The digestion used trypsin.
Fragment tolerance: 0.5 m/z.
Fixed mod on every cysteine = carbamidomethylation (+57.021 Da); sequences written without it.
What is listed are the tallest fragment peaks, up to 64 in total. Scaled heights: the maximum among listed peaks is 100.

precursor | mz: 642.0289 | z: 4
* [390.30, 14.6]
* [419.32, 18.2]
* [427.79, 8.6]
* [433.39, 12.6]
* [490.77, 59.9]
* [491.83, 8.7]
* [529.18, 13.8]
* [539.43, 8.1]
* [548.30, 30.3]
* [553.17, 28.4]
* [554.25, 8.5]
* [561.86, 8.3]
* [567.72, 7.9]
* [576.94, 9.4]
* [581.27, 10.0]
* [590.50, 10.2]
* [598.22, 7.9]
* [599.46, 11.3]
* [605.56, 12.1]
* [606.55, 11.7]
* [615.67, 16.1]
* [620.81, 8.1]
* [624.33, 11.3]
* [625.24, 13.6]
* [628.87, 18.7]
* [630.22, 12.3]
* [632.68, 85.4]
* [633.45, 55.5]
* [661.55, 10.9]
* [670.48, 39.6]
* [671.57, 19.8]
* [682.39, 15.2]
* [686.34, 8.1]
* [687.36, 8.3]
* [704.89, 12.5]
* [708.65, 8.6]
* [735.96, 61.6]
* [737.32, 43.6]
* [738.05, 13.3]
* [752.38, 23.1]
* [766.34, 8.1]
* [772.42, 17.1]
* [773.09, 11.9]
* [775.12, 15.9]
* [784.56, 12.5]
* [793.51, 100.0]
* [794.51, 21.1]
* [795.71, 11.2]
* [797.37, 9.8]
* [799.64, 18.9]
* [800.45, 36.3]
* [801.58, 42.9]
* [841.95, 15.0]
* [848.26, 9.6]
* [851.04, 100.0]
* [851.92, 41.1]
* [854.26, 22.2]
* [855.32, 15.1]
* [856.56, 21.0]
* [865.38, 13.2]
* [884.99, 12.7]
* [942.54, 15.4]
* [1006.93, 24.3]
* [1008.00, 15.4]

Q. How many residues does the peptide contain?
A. Residue count: 21.

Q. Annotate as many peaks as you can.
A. 433.39 b7^2+, 490.77 b8^2+ or y12^3+, 548.30 b9^2+, 553.17 y4, 554.25 y4 13C, 567.72 y14^3+, 670.48 y11^2+, 682.39 y5, 735.96 y12^2+, 752.38 b6, 793.51 y13^2+, 797.37 y6, 801.58 y20^3+, 851.04 y14^2+, 854.26 y7, 855.32 y7 13C, 856.56 b14^2+, 865.38 b7, 884.99 b15^2+, 942.54 b16^2+, 1006.93 b17^2+

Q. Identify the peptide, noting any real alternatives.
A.
  YSKEEDLDDMEKDLGDEYGWK | 0.99